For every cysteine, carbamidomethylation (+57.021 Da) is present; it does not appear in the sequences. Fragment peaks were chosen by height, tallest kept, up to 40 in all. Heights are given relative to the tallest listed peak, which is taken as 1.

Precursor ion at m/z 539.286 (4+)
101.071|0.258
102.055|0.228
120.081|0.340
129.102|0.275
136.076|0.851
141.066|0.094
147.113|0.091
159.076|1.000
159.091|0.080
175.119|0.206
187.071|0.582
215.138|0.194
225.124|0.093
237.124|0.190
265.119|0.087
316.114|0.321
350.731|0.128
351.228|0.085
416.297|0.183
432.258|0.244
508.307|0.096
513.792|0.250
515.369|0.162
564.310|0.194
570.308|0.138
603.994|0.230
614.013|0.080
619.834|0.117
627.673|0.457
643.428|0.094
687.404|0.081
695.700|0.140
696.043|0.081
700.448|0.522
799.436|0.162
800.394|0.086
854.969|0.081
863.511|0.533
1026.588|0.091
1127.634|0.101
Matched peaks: 175.119 = y1 +R, 416.297 = y3 +LK, 515.369 = y4 +V, 643.428 = y5 +Q, 700.448 = y6 +G, 350.731 = y6++, 863.511 = y7 +Y, 432.258 = y7++, 1026.588 = y8 +Y, 513.792 = y8++, 1127.634 = y9 +T, 564.310 = y9++, 799.436 = y13++, 187.071 = b2 +DA, 316.114 = b3 +E, 800.394 = b7, 619.834 = y10-NH3++, 854.969 = y14-NH3++, 159.076 = a2, 237.124 = internal-TY-CO, 265.119 = internal-TY, 101.071 = Q immonium, 102.055 = E immonium, 136.076 = Y immonium
Peptide call: DAEIQKDVQTYYGQVLKR
ID confidence: 0.99
Molecular formula: C95H152N26O31
Protein match: Arsenite methyltransferase (AS3MT, Q9HBK9)
Neutral mass: 2153.115 Da
Order not shown by the fragments: D1-A2, I4-Q5, K6-D7, V8-Q9, L16-K17

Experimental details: organism=Homo sapiens. The digestion used trypsin. The peptide ions were fragmented by HCD.